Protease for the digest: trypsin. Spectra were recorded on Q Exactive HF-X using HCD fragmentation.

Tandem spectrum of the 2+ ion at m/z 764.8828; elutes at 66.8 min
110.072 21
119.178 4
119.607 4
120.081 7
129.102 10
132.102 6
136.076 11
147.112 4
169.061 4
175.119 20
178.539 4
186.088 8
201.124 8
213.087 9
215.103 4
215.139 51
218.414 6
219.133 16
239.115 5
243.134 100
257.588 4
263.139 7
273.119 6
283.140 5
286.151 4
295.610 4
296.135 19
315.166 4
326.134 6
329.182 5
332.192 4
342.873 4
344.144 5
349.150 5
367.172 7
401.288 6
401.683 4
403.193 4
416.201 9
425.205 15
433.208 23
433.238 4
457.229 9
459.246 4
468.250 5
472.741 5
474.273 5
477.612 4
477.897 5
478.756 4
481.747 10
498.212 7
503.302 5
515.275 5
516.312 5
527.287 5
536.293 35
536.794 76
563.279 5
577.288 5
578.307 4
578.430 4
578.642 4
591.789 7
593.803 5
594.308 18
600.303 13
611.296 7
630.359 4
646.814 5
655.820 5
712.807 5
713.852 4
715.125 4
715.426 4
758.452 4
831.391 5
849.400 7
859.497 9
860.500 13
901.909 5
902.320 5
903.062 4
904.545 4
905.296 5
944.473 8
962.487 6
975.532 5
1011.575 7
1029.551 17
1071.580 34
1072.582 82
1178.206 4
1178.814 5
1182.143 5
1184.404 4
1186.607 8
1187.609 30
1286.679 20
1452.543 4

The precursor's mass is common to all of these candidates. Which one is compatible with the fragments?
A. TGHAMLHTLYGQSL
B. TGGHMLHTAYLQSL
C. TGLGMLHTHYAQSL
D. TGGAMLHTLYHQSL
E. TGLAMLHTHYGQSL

Choice A (TGHAMLHTLYGQSL). Per candidate, the matched b and y ions number 13 for A, 4 for B, 5 for C, 4 for D and 8 for E.

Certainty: almost certain
Fragment assignments: {"110.07": "imm H", "296.14": "b3", "219.13": "y2", "425.21": "b8^2+", "136.08": "imm Y", "481.75": "b9^2+", "416.20": "b8-H2O^2+", "944.47": "b9-H2O", "201.12": "y2-H2O", "591.79": "b11^2+", "498.21": "b5", "367.17": "b4", "849.40": "b8", "611.30": "b6", "132.10": "y1", "962.49": "b9", "831.39": "b8-H2O", "329.18": "y3-H2O", "655.82": "b12^2+", "563.28": "b10^2+", "646.81": "b12-H2O^2+", "472.74": "b9-H2O^2+"}